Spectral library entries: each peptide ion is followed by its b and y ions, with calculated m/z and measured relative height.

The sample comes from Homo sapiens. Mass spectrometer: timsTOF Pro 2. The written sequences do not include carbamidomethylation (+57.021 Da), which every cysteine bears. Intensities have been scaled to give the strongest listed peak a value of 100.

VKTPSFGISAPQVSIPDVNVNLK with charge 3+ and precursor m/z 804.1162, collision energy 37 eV
374.240	28	y3
449.753	32	y8++
494.777	29	b10++
506.295	49	y9++
607.332	26	b12++
656.867	50	b13++
686.420	21	y6
700.383	38	b14++
711.901	24	y13++
717.393	33	b7
756.925	45	b15++
801.446	46	y7
830.477	20	b8
847.478	16	y16++
898.499	100	y8
917.509	26	b9
969.520	36	b19++
988.546	23	b10
1011.583	32	y9
1098.615	31	y10
1197.684	21	y11
1213.658	24	b12
1312.726	24	b13

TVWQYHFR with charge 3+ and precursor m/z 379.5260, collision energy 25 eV
322.187	10	y2
375.688	20	y5++
459.246	21	y3
468.727	25	y6++
481.730	21	b7++
622.310	59	y4
750.368	100	y5
936.448	11	y6

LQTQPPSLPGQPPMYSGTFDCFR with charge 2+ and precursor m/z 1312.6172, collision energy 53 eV
471.256	53	b4
597.245	73	y4
865.478	62	b8
902.383	58	y7
1147.611	100	b11

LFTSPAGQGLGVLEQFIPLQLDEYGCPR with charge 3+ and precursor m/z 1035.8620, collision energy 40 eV
272.172	46	y2
432.202	71	y3
489.224	26	y4
652.287	47	y5
674.322	100	y11++
730.864	38	y12++
781.330	29	y6
802.409	29	b8
859.431	58	b9
896.357	35	y7
932.949	36	y15++
1009.441	41	y8
1029.536	47	b11
1067.536	49	y18++
1128.605	46	b12
1137.499	28	y9
1216.618	32	y21++
1241.689	43	b13
1280.647	12	y23++
1347.636	36	y11
1370.731	29	b14
1460.720	21	y12
1645.858	40	b16

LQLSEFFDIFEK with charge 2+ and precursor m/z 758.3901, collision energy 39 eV
242.150	99	b2
276.155	13	y2
355.234	22	b3
423.224	90	y3
442.266	61	b4
536.308	59	y4
571.309	27	b5
651.335	28	y5
718.377	23	b6
798.403	77	y6
865.445	33	b7
945.472	43	y7
980.472	16	b8
1074.514	67	y8
1093.556	13	b9
1161.546	75	y9
1274.630	100	y10
1402.689	34	y11

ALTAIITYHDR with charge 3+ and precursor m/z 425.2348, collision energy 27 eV
286.176	19	b3
346.162	43	y5++
402.704	37	y6++
427.205	11	y3
459.246	20	y7++
470.297	14	b5
494.764	28	y8++
545.288	32	y9++
590.268	35	y4
691.316	100	y5
804.400	25	y6
917.484	16	y7
988.521	12	y8

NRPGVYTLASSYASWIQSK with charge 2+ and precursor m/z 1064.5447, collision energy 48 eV
362.203	9	y3
475.287	55	y4
661.367	58	y5
687.357	16	b6
748.399	16	y6
788.405	26	b7
901.489	100	b8
1156.563	38	y10
1309.654	21	b12
1380.691	16	b13
1441.732	15	y13
1467.723	69	b14
1653.802	39	b15

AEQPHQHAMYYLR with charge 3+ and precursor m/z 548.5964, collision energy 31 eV
426.198	33	b4
450.210	44	b8++
451.266	46	y3
541.266	29	y8++
609.795	44	y9++
614.330	100	y4
658.322	54	y10++
691.316	23	b6
745.370	30	y5
786.872	29	y12++
816.407	25	y6
828.375	34	b7
953.466	43	y7
1081.525	29	y8

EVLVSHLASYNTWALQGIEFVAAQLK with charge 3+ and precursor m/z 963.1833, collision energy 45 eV
342.202	73	b3
388.255	75	y3
459.293	90	y4
528.303	68	b5
530.330	86	y5
602.340	66	y11++
607.314	98	b11++
629.398	63	y6
657.838	67	b12++
658.882	78	y12++
665.362	73	b6
750.878	87	b13++
776.466	69	y7
778.446	38	b7
786.396	100	b14++
787.440	88	y14++
842.938	18	b15++
849.483	43	b8
905.509	77	y8
906.968	56	b16++
935.478	67	b17++
936.515	48	b9
1018.593	77	y9
1056.542	68	b19++
1075.615	77	y10
1099.578	48	b10
1130.076	75	b20++
1180.624	47	y21++
1203.673	33	y11
1213.621	8	b11
1314.669	68	b12
1314.677	19	b24++
1316.757	20	y12
1387.794	83	y13
1571.785	48	b14

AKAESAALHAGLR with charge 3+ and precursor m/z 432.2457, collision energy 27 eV
277.164	43	y5++
333.706	100	y6++
369.224	79	y7++
416.262	54	y4
448.259	70	y9++
487.251	76	b5
504.267	88	b11++
548.299	82	y11++
553.320	81	y5
558.288	39	b6
629.325	51	b7
666.405	43	y6
737.442	37	y7
742.409	66	b8
808.479	28	y8
895.511	88	y9
1095.591	52	y11

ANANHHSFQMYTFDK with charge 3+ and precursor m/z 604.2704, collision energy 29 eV
262.140	38	y2
366.662	80	b7++
504.226	67	b9++
508.226	64	b5
510.256	29	y4
540.247	77	y8++
645.285	56	b6
651.278	36	b11++
652.292	58	y10++
673.319	29	y5
701.802	54	b12++
720.822	38	y11++
732.317	7	b7
775.336	64	b13++
777.843	48	y12++
804.360	42	y6
813.362	100	y13++
832.849	66	b14++
870.383	85	y14++
879.386	54	b8
932.418	47	y7
1007.444	27	b9
1079.487	26	y8
1138.485	38	b10
1166.519	42	y9
1303.578	39	y10

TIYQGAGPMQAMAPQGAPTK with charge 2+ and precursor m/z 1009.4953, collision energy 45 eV
345.213	77	y3
473.272	47	y5
698.383	100	y7
900.461	45	y9
1320.608	46	b13
1512.730	8	y16

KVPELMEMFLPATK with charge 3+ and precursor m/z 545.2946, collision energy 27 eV
325.223	36	b3
349.699	90	b6++
404.225	86	y7++
416.250	84	y4
454.266	58	b4
529.334	51	y5
567.350	100	b5
676.403	73	y6
698.391	70	b6
807.443	60	y7
827.433	40	b7
936.486	60	y8
958.474	56	b8
1067.526	38	y9
1105.542	47	b9